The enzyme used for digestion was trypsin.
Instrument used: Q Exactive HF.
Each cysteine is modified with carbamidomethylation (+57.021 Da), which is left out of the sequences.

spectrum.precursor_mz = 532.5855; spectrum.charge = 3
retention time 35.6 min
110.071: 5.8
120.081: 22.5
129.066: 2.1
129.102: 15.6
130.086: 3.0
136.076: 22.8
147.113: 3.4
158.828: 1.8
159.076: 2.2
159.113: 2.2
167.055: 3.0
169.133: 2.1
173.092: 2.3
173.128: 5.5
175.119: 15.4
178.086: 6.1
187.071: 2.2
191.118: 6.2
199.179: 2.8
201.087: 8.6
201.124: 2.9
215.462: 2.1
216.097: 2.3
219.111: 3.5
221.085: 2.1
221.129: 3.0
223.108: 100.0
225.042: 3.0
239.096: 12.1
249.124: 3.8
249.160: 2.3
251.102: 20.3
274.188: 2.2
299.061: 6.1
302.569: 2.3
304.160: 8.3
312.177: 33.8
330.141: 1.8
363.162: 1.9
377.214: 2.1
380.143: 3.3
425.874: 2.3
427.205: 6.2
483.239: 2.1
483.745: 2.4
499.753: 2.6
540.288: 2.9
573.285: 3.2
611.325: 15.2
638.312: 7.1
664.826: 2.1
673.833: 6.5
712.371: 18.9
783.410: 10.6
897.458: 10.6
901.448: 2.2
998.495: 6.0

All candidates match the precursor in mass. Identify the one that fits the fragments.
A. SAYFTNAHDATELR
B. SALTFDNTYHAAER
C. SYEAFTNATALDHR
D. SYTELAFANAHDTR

Chosen: C (SYEAFTNATALDHR). Matched b and y ions: 2 for A, 3 for B, 13 for C and 2 for D.

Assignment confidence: 99%
Ions assigned: 110.07 -> imm H, 120.08 -> imm F, 136.08 -> imm Y, 173.09 -> int AT, 175.12 -> y1, 191.12 -> int AF-CO, 201.09 -> int EA, 216.10 -> int TN, 219.11 -> int AF, 221.13 -> int FT-CO, 223.11 -> a2, 249.12 -> int FT, 251.10 -> b2, 312.18 -> y2, 380.14 -> b3, 427.21 -> y3, 499.75 -> y9++, 540.29 -> y4, 573.29 -> y10++, 611.33 -> y5, 712.37 -> y6, 783.41 -> y7, 897.46 -> y8, 998.50 -> y9